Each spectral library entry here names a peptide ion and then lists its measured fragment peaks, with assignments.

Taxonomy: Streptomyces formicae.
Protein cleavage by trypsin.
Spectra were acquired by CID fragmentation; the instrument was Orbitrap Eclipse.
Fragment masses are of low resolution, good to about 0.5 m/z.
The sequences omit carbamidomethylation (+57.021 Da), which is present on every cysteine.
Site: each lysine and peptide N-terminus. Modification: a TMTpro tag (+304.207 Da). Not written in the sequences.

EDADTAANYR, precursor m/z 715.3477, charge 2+
-----
• 695.38 100 <y_6>
• 735.41 84 <b_4>
• 881.47 58 <y_8>
• 1272.60 58
• 549.28 48 <b_2>
• 1269.58 39
• 1273.61 38
• 1275.63 32
• 1274.62 29
• 697.38 25
• 641.81 22
• 1271.60 21
• 996.45 19 <y_9>
• 706.36 19 <prec-H2O++>
• 978.47 16 <b_7>
• 670.88 15
• 1255.61 13 <b_9>
• 698.36 13
• 706.83 12
• 434.24 12 <b_1>
• 1270.52 12
• 1200.53 11
• 569.29 11
• 1268.54 10
• 907.47 10 <b_6>
• 1092.53 9 <b_8>
• 696.32 8 <y_6 isotope>
• 681.35 8
• 693.27 7
• 882.43 6 <y_8 isotope>
• 736.47 5 <b_4 isotope>
• 373.21 5
• 1276.66 5
• 810.46 4 <y_7>
• 1254.61 4
• 997.51 4 <y_9 isotope>
• 452.19 4 <y_3>
• 523.25 4 <y_4>
• 670.32 4
• 620.31 4 <b_3>
• 707.22 4
• 343.12 4
• 321.22 4 <y_2-NH3>
• 409.71 4
• 628.27 4
• 1257.57 4
• 550.38 4
• 594.34 4 <y_5>
• 641.25 3
• 1125.47 3
• 623.27 3
• 635.40 3
• 1256.69 3 <b_9 isotope>
• 445.28 3
• 489.20 3
• 435.23 3
• 456.20 3
• 836.39 3 <b_5>
• 1252.61 3
• 979.48 3
• 661.87 3
• 677.28 3 <y_6-H2O>
• 1198.53 3
• 671.45 2
• 694.37 2
• 529.25 2
• 649.28 2
• 507.34 2
• 1093.35 2 <b_8 isotope>
• 587.28 2
• 642.48 2
• 454.20 2
• 1300.50 2
• 1197.45 2
• 406.29 2 <a_1>
• 1227.54 2
• 1276.30 2
• 1299.70 2
• 568.81 2
• 535.27 2
• 1251.46 2
• 1093.73 2
• 305.10 2
• 541.24 2
• 793.34 2
• 418.27 2
• 1301.64 2
• 338.35 1
• 1201.45 1
• 889.54 1
• 734.43 1
• 268.16 1
• 792.32 1
• 489.72 1
• 1300.90 1
• 543.33 1
• 549.88 1
• 477.39 1
• 548.09 1
• 961.37 1
-----
Posterior probability: 99%

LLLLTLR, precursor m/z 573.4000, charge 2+
-----
• 991.66 100
• 555.31 94
• 988.72 91
• 990.68 85
• 524.45 74
• 564.41 71 <prec-H2O++>
• 985.71 63
• 499.34 55
• 533.08 44
• 989.69 43
• 757.60 38 <b_4>
• 728.54 36 <y_6>
• 551.43 35
• 987.69 32
• 858.64 32 <b_5>
• 451.36 30
• 644.49 29 <b_3>
• 984.67 29
• 986.66 29
• 953.71 25 <b_6-H2O>
• 418.27 25 <b_1>
• 840.54 19 <b_5-H2O>
• 537.36 18
• 556.48 17
• 531.35 17 <b_2>
• 916.66 16
• 645.45 15 <b_3 isotope>
• 420.79 14
• 552.39 13
• 523.97 13
• 716.47 12
• 634.36 12
• 442.27 11
• 500.25 11
• 556.08 11
• 971.70 10 <b_6>
• 372.20 10 <y_3-NH3>
• 615.47 10 <y_5>
• 175.08 10 <y_1>
• 501.38 9
• 441.25 9
• 992.23 9
• 764.46 9
• 502.36 9 <y_4>
• 429.81 9
• 557.31 9
• 452.28 8
• 536.79 8
• 528.22 8
• 305.22 8
• 485.40 8 <y_4-NH3>
• 460.28 8
• 547.17 8
• 323.23 7
• 515.34 7
• 390.21 7
• 1020.70 7
• 992.68 7
• 841.66 7 <b_5-H2O isotope>
• 381.29 6
• 717.54 6
• 230.19 6
• 309.26 6
• 1016.63 5
• 426.38 5
• 476.79 5
• 496.29 5
• 440.70 5
• 345.22 5
• 729.54 5
• 271.10 5
• 727.52 5
• 495.15 5
• 1015.72 5
• 423.25 4
• 484.07 4
• 215.08 4
• 799.02 4
• 726.64 4
• 913.67 4
• 321.13 4
• 1018.64 4
• 389.27 4 <y_3>
• 733.55 4
• 763.87 4
• 288.21 4 <y_2>
• 1013.73 4
• 475.19 4
• 499.85 4
• 379.27 4
• 398.28 4
• 477.27 4
• 779.45 4
• 307.27 4
• 633.83 4
• 337.16 4
• 814.59 4
• 616.45 4
• 1014.82 3
• 917.56 3
-----
Posterior probability: 99%

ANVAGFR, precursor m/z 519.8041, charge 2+
-----
• 883.50 100
• 881.44 84
• 882.47 76
• 884.47 70
• 510.78 49 <prec-H2O++>
• 878.41 49
• 660.37 40 <b_4>
• 641.80 34
• 717.46 30 <b_5>
• 864.40 25 <b_6>
• 879.47 23
• 504.08 22
• 511.28 20
• 589.37 20 <b_3>
• 880.44 19
• 809.45 18
• 282.04 16
• 362.14 15 <y_3-NH3>
• 498.77 13
• 281.00 12
• 376.24 10 <b_1>
• 175.04 10 <y_1>
• 864.73 9
• 490.19 9 <b_2>
• 877.42 9
• 276.24 9
• 484.51 8
• 487.80 8
• 911.41 8
• 484.91 8
• 493.76 7
• 501.76 7
• 909.47 7
• 305.21 6
• 433.27 6
• 676.27 6
• 451.30 6
• 912.36 6
• 330.63 6
• 230.07 6
• 450.29 5 <y_4>
• 663.18 5
• 711.81 5
• 910.38 5
• 663.51 5
• 502.25 5
• 486.87 5
• 865.39 5
• 507.91 5
• 500.04 5
• 836.49 5
• 359.12 5
• 482.28 4
• 712.36 4
• 513.52 4
• 487.28 4
• 885.31 4
• 502.76 4
• 618.29 4
• 692.93 4
• 735.48 4
• 474.98 4
• 477.77 4
• 548.35 4
• 496.78 4
• 676.93 4
• 158.08 4
• 481.02 4
• 852.45 4
• 478.11 4
• 416.04 4
• 496.13 4
• 478.90 4
• 513.90 4
• 807.33 3
• 741.83 3
• 693.34 3
• 505.20 3
• 632.83 3
• 504.75 3
• 640.01 3
• 323.12 3
• 508.23 3
• 555.50 3
• 505.71 3
• 913.50 3
• 549.30 3
• 503.19 3
• 734.22 3
• 553.88 3
• 322.21 2 <y_2>
• 907.47 2
• 713.70 2
• 661.28 2 <b_4 isotope>
• 632.44 2
• 282.80 2
• 701.03 2
• 205.04 2
• 327.65 2
• 390.03 2
-----
Posterior probability: 99%